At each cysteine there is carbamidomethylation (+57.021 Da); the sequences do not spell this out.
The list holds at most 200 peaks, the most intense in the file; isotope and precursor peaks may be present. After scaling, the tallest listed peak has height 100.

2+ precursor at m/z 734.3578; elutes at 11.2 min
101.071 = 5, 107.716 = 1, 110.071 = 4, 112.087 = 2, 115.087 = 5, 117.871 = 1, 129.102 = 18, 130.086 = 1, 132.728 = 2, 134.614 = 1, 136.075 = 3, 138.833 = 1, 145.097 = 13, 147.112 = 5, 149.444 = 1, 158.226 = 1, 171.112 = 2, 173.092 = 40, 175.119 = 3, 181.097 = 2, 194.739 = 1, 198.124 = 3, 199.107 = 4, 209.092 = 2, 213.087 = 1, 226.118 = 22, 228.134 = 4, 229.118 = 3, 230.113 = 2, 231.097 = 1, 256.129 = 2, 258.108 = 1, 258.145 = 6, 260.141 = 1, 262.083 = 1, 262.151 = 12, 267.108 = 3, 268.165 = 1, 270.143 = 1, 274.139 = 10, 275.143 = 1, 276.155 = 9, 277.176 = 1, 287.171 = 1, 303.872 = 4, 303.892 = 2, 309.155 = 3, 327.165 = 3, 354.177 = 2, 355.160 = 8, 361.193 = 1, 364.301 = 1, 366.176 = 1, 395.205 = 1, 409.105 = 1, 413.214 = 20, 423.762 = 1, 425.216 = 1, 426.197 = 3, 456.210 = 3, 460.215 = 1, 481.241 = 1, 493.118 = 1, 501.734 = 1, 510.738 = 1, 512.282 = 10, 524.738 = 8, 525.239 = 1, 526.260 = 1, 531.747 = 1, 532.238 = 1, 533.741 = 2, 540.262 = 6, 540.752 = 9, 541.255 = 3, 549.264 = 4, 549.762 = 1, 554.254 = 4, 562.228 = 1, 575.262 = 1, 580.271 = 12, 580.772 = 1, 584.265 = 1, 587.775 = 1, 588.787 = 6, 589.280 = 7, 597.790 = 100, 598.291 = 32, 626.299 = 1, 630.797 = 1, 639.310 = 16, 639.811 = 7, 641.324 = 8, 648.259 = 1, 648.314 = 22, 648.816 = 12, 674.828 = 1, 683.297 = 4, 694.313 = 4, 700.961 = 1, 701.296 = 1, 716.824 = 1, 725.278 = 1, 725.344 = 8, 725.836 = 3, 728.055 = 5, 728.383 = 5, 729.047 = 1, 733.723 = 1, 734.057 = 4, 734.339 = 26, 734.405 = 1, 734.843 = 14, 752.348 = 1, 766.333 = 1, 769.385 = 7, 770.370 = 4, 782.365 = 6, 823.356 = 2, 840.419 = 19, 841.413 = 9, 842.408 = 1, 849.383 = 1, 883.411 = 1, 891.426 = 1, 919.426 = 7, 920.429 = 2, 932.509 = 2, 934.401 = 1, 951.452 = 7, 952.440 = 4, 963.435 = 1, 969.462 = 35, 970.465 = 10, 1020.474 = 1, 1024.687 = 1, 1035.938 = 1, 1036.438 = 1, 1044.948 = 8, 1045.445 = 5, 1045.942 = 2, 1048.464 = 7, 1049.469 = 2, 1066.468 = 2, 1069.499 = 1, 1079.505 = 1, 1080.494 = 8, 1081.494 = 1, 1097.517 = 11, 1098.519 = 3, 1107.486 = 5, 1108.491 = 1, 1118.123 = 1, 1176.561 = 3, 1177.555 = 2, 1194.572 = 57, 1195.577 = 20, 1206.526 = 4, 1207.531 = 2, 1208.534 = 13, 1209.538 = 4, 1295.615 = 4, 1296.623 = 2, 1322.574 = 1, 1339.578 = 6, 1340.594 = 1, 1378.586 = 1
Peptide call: TATPQQ[+0.9840]AQEVHEK
Conf.: high
Other candidates: none in contention
Modified residues: deamidation on Q6 | Molecular formula: C61H98N18O24 | Mass error: +0.6 ppm | Intensity explained: 71% | Cleavages seen: 11 of 12 | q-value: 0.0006 | Protein match: Triosephosphate isomerase (TPI1, P60174) | Residues: 176-188 | Organism: Homo sapiens
Peak labels: y1 (147.11), y2 (276.16), y3 (413.21), y4 (512.28), y5 (641.32), y6 (769.39), y7 (840.42), y8 (969.46), y9 (1097.52), y9 2+ (549.26), y10 (1194.57), y10 2+ (597.79), y11 (1295.62), y11 2+ (648.31), b2 (173.09), b3 (274.14), y1-H2O (129.10), y1-NH3 (130.09), y2-H2O (258.15), y3-H2O (395.21), y8-H2O (951.45), y8-NH3 (952.44), y9-H2O (1079.51), y9-NH3 (1080.49), y9-H2O 2+ (540.26), y9-NH3 2+ (540.75), y10-H2O (1176.56), y10-H2O 2+ (588.79), y10-NH3 2+ (589.28), y11-H2O 2+ (639.31), y12-H2O 2+ (674.83), b3-H2O (256.13), b5-H2O (481.24), b11-H2O 2+ (587.78), a2 (145.10), prec-H2O 2+ (725.34), prec-NH3 2+ (725.84), TP-CO internal (171.11), TP-H2O internal (181.10), PQ-CO internal (198.12), TP internal (199.11), PQ internal (226.12), EV internal (229.12), QQ[+0.9840]-CO internal (230.11), QQ[+0.9840] internal (258.11), HE internal (267.11), ATP internal (270.14), TPQ-H2O internal (309.16), TPQ internal (327.17), PQQ[+0.9840] internal (355.16), EVH internal (366.18), PQQ[+0.9840]A internal (426.20), TPQQ[+0.9840] internal (456.21), PQQ[+0.9840]AQ internal (554.25), PQQ[+0.9840]AQE internal (683.30), immonium Q (101.07), immonium H (110.07), b3 13C (275.14), y9-NH3 2+ 13C (541.26), y9 2+ 13C (549.76), y10 2+ 13C (598.29), y11-H2O 2+ 13C (639.81), y11 2+ 13C (648.82), y8 13C (970.47), y9-NH3 13C (1081.49), y9 13C (1098.52), y10-H2O 13C (1177.56), y10 13C (1195.58), y11 13C (1296.62)

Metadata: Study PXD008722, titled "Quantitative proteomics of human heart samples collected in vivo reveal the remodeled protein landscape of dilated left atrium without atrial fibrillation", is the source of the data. The sample derives from Homo sapiens. Proteolysis was carried out with trypsin. Spectra were recorded on Q Exactive using HCD fragmentation.